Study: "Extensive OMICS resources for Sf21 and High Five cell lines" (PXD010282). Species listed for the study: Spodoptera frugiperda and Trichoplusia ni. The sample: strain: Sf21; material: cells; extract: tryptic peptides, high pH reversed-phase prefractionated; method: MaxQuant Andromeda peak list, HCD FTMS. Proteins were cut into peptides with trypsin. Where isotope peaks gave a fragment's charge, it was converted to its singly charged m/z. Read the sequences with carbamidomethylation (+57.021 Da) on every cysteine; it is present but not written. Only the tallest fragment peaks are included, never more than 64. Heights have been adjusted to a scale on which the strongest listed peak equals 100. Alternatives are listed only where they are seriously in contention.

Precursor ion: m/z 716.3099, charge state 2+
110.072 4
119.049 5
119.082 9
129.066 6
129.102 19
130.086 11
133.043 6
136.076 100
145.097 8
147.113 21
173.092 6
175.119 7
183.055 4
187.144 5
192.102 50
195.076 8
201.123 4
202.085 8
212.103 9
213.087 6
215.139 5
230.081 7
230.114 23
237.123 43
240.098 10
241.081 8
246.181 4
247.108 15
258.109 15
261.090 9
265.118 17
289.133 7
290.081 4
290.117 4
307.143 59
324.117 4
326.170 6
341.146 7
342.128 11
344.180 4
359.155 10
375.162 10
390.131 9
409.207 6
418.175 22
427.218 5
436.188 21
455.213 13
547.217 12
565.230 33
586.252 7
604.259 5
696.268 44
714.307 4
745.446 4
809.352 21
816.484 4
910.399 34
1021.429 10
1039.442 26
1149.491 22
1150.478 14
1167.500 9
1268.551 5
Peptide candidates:
* YTQETLMEECK (0.99)
Modifications: only the fixed ones
Theoretical neutral mass: 1430.6058 Da
Mass error: -0.4 ppm
Explained intensity: 78%
Observed mass: 1430.605 Da
Peak assignments: 136.076 = imm Y | 307.143 = y2 | 696.268 = y5 | 237.123 = a2 | 910.399 = y7 | 565.230 = y4 | 1039.442 = y8 | 230.114 = TQ internal | 418.175 = y3-H2O | 1149.491 = y9-H2O | 809.352 = y6 | 147.113 = y1 | 436.188 = y3 | 129.102 = y1-H2O | 265.118 = b2 | 258.109 = QE internal | 247.108 = b2-H2O | 1150.478 = y9-NH3 | 547.217 = y4-H2O | 130.086 = y1-NH3 | 240.098 = QE-H2O internal | 375.162 = b3-H2O | 1021.429 = y8-H2O | 359.155 = TQE internal | 261.090 = ME internal | 1167.500 = y9 | 212.103 = TQ-H2O internal | 390.131 = MEE internal | 289.133 = y2-H2O | 341.146 = TQE-H2O internal | 133.043 = imm C(cam) | 326.170 = ETL-H2O internal | 187.144 = TL-CO internal | 1268.551 = y10 | 215.139 = TL internal | 290.081 = EC internal | 290.117 = y2-NH3 | 344.180 = ETL internal